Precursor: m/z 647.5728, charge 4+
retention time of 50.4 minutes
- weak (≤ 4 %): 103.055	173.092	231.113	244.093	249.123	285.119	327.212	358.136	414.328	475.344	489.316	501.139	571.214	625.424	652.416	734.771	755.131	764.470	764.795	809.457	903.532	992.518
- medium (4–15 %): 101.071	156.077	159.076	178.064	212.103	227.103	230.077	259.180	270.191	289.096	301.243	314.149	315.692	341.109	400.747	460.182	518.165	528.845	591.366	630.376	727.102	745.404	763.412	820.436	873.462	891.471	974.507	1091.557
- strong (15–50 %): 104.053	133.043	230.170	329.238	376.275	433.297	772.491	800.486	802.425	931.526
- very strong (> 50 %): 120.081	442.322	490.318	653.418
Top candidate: [+229.1629]-VIPNFMC[+57.0215]QGGDFTAGN[+0.9840]GTGGK[+229.1629] (near certain, 98%)
Molecular formula: C106[13C]8H177N27[15N]2O35S2 | Error: +0.3 ppm | Intensity explained: 86% | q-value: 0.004 | Source protein: Peptidyl-prolyl cis-trans isomerase (F5ANJ0) | Location: 56-76 | Observed mass: 2586.262 Da | Order not fixed by the main ion series: P3-N4, Q8-F12, N16-G17
Ions assigned: immonium Q 101.071; immonium M 104.053; immonium F 120.081; immonium C(cam) 133.043; int(GT) 159.076; int(TA) 173.092; int(PN) 212.103; int(GGD) 230.077; whole tag 230.170; int(FT-H2O) 231.113; int(AGN[+0.9840]) 244.093; int(FT) 249.123; int(C[+57.0215]Q) 289.096; a1 301.243; y5-H2O(2+) 315.692; b1 329.238; int(QGGD) 358.136; y1 376.275; a2 414.328; y2 433.297; b2 442.322; y3 490.318; y4 591.366; a4 625.424; y5-H2O 630.376; b4 653.418; y6-H2O 745.404; y6 763.412; a5 772.491; b5 800.486; y7-H2O 802.425; y7 820.436; y8-H2O 873.462; y8 891.471; a6 903.532; b6 931.526; y9-H2O 974.507; y9 992.518; b7 1091.557

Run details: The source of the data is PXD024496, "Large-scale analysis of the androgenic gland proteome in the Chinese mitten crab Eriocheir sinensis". The sample was obtained from Eriocheir sinensis. Sample details: material: androgenic gland. For digestion, trypsin was used. Spectra were acquired by HCD fragmentation; the instrument was Q Exactive HF.